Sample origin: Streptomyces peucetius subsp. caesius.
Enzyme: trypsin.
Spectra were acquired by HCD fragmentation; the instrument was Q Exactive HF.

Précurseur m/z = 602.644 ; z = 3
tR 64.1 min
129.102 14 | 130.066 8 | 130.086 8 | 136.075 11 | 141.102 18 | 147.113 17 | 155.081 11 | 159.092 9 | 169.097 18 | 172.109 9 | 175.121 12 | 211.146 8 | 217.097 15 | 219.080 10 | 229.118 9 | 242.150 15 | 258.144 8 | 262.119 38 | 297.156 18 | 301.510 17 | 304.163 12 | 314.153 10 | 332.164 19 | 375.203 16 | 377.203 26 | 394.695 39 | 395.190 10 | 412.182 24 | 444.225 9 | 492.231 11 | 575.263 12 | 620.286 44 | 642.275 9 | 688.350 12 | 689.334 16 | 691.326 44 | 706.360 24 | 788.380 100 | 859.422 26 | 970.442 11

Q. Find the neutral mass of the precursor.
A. 1804.910 Da; that is (m/z − 1.00728) times 3.

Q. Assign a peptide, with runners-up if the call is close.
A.
* FNLSMLLQAPAGADTEK (99%)

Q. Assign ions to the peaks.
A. y1 147.113 | y3 377.203 | y4 492.231 | y6 620.286 | y7 691.326 | y8 788.380 | y8^2+ 394.695 | y9 859.422 | b2 262.119 | b3 375.203 | b6 706.360 | y1-H2O 129.102 | y1-NH3 130.086 | y2-H2O 258.144 | y2-NH3^2+ 130.066 | y10-NH3 970.442 | b4-H2O 444.225 | b5-H2O 575.263 | b6-H2O 688.350 | b6-NH3 689.334 | internal AP-CO 141.102 | internal AP 169.097 | internal SM 219.080 | internal LQ 242.150 | internal QAP 297.156 | internal LSM-H2O 314.153 | internal LSM 332.164 | internal PAGAD 412.182

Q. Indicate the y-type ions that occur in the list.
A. y1, y3, y4, y6, y7, y8 and y9.

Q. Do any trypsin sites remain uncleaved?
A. No site was missed.

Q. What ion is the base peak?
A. m/z 788.380 is due to y8, that is, the last 8 residues (PAGADTEK), charge 1+.

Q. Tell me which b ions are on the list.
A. b2, b3 and b6.